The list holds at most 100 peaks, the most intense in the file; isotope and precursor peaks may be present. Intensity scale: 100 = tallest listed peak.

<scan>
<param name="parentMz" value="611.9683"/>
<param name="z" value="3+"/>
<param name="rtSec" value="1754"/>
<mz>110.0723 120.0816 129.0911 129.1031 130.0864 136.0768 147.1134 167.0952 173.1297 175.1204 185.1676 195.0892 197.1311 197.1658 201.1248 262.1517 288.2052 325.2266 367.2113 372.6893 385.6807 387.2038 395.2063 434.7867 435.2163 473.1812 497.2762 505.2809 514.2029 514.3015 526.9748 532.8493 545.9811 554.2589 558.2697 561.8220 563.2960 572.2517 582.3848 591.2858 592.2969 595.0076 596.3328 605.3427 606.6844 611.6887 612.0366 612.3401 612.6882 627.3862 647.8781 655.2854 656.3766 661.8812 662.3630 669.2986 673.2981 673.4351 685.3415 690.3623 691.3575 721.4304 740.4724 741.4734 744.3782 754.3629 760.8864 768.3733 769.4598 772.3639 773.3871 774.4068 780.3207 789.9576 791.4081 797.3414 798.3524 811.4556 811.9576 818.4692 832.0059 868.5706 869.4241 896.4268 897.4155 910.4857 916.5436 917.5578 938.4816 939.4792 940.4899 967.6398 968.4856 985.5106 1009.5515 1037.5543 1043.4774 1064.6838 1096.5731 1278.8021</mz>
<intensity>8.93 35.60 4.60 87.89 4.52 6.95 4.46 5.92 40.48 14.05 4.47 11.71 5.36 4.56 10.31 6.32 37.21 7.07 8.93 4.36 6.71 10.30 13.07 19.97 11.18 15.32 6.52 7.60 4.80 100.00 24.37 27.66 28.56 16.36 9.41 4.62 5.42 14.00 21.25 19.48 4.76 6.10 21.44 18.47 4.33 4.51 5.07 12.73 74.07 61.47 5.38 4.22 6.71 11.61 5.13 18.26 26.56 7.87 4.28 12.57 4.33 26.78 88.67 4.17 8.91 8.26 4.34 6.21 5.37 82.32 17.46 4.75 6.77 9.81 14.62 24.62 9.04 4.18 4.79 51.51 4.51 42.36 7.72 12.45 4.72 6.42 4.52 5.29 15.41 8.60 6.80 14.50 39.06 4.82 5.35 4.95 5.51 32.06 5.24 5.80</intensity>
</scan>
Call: RDGYVVTFVQDYESR
ID confidence: 0.90
Modified residues: none; Chemical formula: C81H120N22O27; Intensity explained: 18%; Cleavages seen: 9 of 14; From protein: L,D-TPase catalytic domain-containing protein (C3Y92_19920, A0A4V0YRD1); Precursor neutral mass: 1832.883 Da
Identified fragments: 120.08 imm F, 136.08 imm Y, 175.12 y(1), 262.15 y(2), 387.20 b(7)-H2O++, 554.26 y(4), 563.30 a(5), 591.29 b(5), 662.36 a(6), 669.30 y(5), 690.36 b(6), 744.38 y(12)-H2O++, 773.39 b(7)-H2O, 780.32 y(6)-NH3, 791.41 b(7), 797.34 y(6), 896.43 y(7), 910.49 a(8), 938.48 b(8), 939.48 b(8) M+1, 940.49 b(8) M+2, 1009.55 a(9), 1037.55 b(9), 1043.48 y(8)
Likely co-fragmented peptide: SLGHYDVPVKLLPELR/3 at m/z 612.69, with 201.12 b(2), 288.21 y(2), 395.21 b(4), 514.30 y(4), 558.27 b(5), 627.39 y(5), 673.30 b(6), 740.47 y(6), 772.36 b(7), 868.57 y(7), 869.42 b(8), 967.64 y(8), 968.49 b(9), 1064.68 y(9)

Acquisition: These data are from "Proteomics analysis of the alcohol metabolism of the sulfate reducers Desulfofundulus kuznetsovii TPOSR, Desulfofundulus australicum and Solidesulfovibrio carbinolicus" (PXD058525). Experimental condition: material: cells; genotype: wild type; treatment: electron donor: ethanol; dose: 20 mM; medium: sulfate basal medium with cobalt and vitamin B12; time: mid-exponential phase. Peptides were generated by digestion with trypsin. Instrument and fragmentation method: Orbitrap Exploris 480, HCD.